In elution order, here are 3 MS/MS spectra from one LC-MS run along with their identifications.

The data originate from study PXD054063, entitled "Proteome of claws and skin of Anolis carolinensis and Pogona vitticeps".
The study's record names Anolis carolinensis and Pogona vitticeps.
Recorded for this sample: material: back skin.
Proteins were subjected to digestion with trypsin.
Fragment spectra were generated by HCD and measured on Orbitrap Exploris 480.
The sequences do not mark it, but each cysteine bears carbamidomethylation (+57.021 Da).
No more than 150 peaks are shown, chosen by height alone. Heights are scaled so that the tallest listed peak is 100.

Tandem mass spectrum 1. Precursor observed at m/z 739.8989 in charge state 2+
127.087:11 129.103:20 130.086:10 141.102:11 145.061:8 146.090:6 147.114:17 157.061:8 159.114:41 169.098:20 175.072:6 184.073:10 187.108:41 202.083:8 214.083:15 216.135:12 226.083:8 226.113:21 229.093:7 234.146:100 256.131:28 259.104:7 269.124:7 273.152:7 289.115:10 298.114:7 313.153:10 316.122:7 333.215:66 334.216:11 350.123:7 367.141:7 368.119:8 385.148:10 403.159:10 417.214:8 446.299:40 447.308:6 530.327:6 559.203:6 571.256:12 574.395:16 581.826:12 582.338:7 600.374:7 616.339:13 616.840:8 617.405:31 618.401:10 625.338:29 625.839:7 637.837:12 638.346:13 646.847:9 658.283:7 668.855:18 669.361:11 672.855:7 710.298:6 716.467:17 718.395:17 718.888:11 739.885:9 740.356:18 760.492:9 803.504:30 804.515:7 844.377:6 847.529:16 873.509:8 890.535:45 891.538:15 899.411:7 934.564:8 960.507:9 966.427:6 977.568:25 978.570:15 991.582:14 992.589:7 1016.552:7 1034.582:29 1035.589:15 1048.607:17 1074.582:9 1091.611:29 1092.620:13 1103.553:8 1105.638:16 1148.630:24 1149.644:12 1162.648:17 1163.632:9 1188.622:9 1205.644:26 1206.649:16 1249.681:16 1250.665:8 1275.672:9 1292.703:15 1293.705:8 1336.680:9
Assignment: VSSGGGGSSSVK[Carbamyl]IVSK
Reliability: 0.90
Other contenders: none close
Modifications: carbamylation on K12
Chemical formula: C60H107N19O24
Theoretical neutral mass: 1477.7736 Da
Bond coverage: 14 of 15
Peak identities:
* 129.103 = y1-H2O+
* 130.086 = y1-NH3+
* 145.061 = SG internal
* 147.114 = y1+
* 157.061 = SS-H2O internal
* 159.114 = a2+
* 169.098 = b2-H2O+
* 175.072 = SS internal
* 184.073 = SGG-H2O internal
* 187.108 = b2+
* 202.083 = SGG internal
* 216.135 = y2-H2O+
* 229.093 = GGGG internal
* 234.146 = y2+
* 256.131 = b3-H2O+
* 259.104 = SGGG internal
* 289.115 = SSGG internal
* 313.153 = b4-H2O+
* 333.215 = y3+
* 334.216 = y3+ isotope
* 446.299 = y4+
* 571.256 = b8-H2O+
* 600.374 = y5-NH3+
* 617.405 = y5+
* 637.837 = y14-H2O++
* 646.847 = y14++
* 658.283 = b9-H2O+
* 716.467 = y6+
* 803.504 = y7+
* 844.377 = b11-H2O+
* 873.509 = y8-NH3+
* 890.535 = y8+
* 891.538 = y8+ isotope
* 977.568 = y9+
* 978.570 = y9+ isotope
* 1034.582 = y10+
* 1035.589 = y10+ isotope
* 1074.582 = y11-NH3+
* 1091.611 = y11+
* 1092.620 = y11+ isotope
* 1148.630 = y12+
* 1149.644 = y12+ isotope
* 1188.622 = y13-NH3+
* 1205.644 = y13+
* 1206.649 = y13+ isotope
* 1275.672 = y14-NH3+

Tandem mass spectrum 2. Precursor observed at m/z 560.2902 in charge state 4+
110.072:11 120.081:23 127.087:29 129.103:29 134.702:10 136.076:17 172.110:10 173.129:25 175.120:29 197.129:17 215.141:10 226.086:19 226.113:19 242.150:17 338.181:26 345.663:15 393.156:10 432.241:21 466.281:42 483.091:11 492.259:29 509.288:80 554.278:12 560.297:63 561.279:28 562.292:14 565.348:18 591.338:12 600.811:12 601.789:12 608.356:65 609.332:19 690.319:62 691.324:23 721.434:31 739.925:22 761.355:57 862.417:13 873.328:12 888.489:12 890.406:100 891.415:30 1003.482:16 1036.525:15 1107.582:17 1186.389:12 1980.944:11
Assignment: RQFEEAELQANSNLVK[Carbamyl]YR
Reliability: 0.90
Other contenders: none close
Modifications: carbamylation on K16
Chemical formula: C96H152N30O32
Theoretical neutral mass: 2237.1189 Da
Bond coverage: 12 of 17
Peak identities:
* 120.081 = immonium F
* 136.076 = immonium Y
* 175.120 = y1+
* 242.150 = LQ internal
* 338.181 = y2+
* 345.663 = b5++
* 432.241 = b3+
* 492.259 = y3-NH3+
* 509.288 = y3+
* 601.789 = b10++
* 608.356 = y4+
* 609.332 = y10-H2O++
* 690.319 = b5+
* 691.324 = b5+ isotope
* 721.434 = y5+
* 761.355 = b6+
* 890.406 = b7+
* 891.415 = b7+ isotope
* 1003.482 = b8+
* 1107.582 = y9+

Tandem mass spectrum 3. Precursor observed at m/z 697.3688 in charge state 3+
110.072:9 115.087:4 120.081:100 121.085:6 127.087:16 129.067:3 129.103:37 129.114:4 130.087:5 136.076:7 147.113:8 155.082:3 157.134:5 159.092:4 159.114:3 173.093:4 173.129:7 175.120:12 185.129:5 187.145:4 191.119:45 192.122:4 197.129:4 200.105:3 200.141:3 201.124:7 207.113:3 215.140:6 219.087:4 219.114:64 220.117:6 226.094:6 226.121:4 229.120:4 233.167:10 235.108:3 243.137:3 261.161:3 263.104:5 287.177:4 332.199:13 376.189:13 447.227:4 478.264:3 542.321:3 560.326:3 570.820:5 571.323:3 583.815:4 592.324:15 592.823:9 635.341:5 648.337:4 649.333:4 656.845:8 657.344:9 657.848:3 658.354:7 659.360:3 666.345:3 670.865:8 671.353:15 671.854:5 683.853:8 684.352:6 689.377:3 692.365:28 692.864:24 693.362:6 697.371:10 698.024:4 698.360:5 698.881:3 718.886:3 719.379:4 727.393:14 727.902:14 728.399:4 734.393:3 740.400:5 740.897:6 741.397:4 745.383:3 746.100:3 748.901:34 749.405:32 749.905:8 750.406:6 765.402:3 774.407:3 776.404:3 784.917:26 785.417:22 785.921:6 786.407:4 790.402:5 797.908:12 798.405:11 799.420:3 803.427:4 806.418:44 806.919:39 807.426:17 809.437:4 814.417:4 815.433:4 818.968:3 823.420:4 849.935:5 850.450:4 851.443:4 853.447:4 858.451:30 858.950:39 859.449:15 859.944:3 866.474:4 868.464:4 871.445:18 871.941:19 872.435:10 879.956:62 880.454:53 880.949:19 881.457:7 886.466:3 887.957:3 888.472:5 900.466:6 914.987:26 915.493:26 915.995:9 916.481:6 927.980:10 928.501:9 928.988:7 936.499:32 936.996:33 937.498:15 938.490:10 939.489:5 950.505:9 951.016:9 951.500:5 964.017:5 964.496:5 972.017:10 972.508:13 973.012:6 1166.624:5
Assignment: FALFDLAEGK[Carbamyl]SYQFRVR
Reliability: 0.85
Other contenders: none close
Modifications: carbamylation on K10
Chemical formula: C97H144N26O26
Theoretical neutral mass: 2089.0745 Da
Bond coverage: 10 of 16
Peak identities:
* 120.081 = immonium F
* 121.085 = immonium F isotope
* 129.114 = immonium R
* 136.076 = immonium Y
* 157.134 = AL-CO internal
* 175.120 = y1+
* 185.129 = AL internal
* 191.119 = a2+
* 192.122 = a2+ isotope
* 201.124 = DL-CO internal
* 219.114 = b2+
* 220.117 = b2+ isotope
* 229.120 = DL internal
* 233.167 = LF-CO internal
* 235.108 = FD-CO internal
* 261.161 = LF internal
* 263.104 = FD internal
* 332.199 = b3+
* 376.189 = LFD internal
* 447.227 = ALFD internal
* 478.264 = y7++
* 583.815 = y9-NH3++
* 592.324 = y9++
* 592.823 = y9++ isotope
* 648.337 = y10-NH3++
* 656.845 = y10++
* 657.344 = y10++ isotope
* 657.848 = y10++ 2nd isotope
* 683.853 = y11-NH3++
* 684.352 = y11-NH3++ isotope
* 689.377 = b6-H2O+
* 692.365 = y11++
* 692.864 = y11++ isotope
* 693.362 = y11++ 2nd isotope
* 697.371 = parent+++
* 740.400 = y12-NH3++
* 740.897 = y12-NH3++ isotope
* 741.397 = y12-NH3++ 2nd isotope
* 748.901 = y12++
* 749.405 = y12++ isotope
* 749.905 = y12++ 2nd isotope
* 750.406 = y12++ 3rd isotope
* 797.908 = y13-NH3++
* 798.405 = y13-NH3++ isotope
* 806.418 = y13++
* 806.919 = y13++ isotope
* 807.426 = y13++ 2nd isotope
* 871.445 = y14-NH3++
* 871.941 = y14-NH3++ isotope
* 872.435 = y14-NH3++ 2nd isotope
* 879.956 = y14++
* 880.454 = y14++ isotope
* 880.949 = y14++ 2nd isotope
* 881.457 = y14++ 3rd isotope
* 927.980 = y15-NH3++
* 936.499 = y15++
* 936.996 = y15++ isotope
* 937.498 = y15++ 2nd isotope
* 938.490 = y7-NH3+
* 939.489 = y7-NH3+ isotope
* 972.017 = y16++
* 1166.624 = y9-NH3+